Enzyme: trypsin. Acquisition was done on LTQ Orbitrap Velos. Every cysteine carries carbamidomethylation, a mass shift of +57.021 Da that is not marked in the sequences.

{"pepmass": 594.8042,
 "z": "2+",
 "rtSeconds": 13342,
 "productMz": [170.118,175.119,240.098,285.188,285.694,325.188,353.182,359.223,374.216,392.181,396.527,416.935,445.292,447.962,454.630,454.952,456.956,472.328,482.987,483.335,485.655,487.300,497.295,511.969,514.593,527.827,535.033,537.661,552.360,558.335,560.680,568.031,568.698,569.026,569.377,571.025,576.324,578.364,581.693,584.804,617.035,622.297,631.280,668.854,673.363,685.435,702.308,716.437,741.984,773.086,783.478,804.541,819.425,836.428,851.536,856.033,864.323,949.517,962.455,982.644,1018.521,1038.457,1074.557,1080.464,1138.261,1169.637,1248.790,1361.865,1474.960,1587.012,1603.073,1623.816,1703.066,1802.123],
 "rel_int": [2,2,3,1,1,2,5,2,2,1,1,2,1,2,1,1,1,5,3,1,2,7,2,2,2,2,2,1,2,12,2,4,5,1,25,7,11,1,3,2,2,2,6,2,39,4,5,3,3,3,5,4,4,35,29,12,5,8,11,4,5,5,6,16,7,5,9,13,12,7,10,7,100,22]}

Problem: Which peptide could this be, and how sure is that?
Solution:
#1 [Gln->pyro-Glu]-QQLYDALQAR (0.99)

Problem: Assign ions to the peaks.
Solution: 175.119 (y1) | 240.098 (b2) | 325.188 (a3) | 353.182 (b3) | 374.216 (y3) | 392.181 (LYD internal) | 487.300 (y4) | 558.335 (y5) | 673.363 (y6) | 702.308 (b6) | 836.428 (y7) | 949.517 (y8)

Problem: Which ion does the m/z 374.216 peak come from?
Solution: Peak at m/z 374.216, assigned y3: the last 3 residues (QAR), charge 1+.